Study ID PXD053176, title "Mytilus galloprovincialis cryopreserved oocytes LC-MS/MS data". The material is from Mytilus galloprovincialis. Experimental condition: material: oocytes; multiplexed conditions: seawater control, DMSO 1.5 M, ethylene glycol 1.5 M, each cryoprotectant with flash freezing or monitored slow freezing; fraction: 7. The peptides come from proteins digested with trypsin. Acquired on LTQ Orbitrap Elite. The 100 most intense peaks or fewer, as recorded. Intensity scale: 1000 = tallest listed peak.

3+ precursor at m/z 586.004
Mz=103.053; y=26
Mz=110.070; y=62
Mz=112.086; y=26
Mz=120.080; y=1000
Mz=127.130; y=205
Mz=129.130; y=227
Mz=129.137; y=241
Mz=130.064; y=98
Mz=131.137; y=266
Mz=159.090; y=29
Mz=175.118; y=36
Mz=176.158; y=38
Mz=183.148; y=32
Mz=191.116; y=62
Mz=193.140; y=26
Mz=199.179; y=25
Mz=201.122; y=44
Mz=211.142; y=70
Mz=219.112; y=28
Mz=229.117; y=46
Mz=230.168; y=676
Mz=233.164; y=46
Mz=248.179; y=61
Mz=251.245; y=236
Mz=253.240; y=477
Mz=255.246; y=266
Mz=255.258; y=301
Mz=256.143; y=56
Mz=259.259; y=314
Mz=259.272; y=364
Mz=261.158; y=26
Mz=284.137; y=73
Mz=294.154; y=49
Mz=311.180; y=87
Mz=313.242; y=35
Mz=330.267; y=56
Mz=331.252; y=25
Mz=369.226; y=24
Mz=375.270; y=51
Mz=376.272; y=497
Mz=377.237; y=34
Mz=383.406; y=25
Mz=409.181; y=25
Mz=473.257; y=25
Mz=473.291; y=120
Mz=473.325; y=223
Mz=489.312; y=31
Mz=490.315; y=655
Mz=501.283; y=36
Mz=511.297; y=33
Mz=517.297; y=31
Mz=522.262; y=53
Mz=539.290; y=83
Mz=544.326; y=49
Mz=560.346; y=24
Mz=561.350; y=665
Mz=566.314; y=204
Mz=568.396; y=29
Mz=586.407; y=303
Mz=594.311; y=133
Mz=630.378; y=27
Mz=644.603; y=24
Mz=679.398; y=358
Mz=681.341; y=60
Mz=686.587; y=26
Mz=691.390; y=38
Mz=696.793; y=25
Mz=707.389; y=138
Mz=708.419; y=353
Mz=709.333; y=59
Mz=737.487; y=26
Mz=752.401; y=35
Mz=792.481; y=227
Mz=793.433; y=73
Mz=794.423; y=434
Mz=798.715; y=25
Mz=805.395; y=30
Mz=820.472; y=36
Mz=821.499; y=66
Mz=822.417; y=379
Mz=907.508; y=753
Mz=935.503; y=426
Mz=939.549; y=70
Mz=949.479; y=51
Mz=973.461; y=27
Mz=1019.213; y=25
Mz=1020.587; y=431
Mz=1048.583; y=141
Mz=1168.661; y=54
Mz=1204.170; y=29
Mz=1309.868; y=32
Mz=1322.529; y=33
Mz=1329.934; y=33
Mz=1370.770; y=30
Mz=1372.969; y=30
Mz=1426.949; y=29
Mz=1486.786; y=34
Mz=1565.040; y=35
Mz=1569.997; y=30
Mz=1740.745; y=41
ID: IDGPRPWLLFANK[TMT6plex]
Est. probability: 0.99
Modified residues: a TMT 6/10/11-plex tag on K13 | Calculated monoisotopic mass: 1755.0035 Da | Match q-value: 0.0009
Annotated peaks:
- 376.272: y1
- 490.315: y2
- 561.350: y3
- 708.419: y4
- 821.499: y5
- 229.117: b2
- 539.290: b5
- 822.417: b7
- 935.503: b8
- 1048.583: b9
- 473.291: y2-NH3
- 544.326: y3-NH3
- 691.390: y4-NH3
- 522.262: b5-NH3
- 805.395: b7-NH3
- 201.122: a2
- 511.297: a5
- 794.423: a7
- 907.508: a8
- 1020.587: a9
- 311.180: GPR internal
- 112.086: Imm-R-NH3
- 120.080: Imm-F
- 159.090: Imm-W
- 230.168: cleaved tag
- 127.130: tag reporter
- 129.130: tag reporter
- 129.137: tag reporter
- 131.137: tag reporter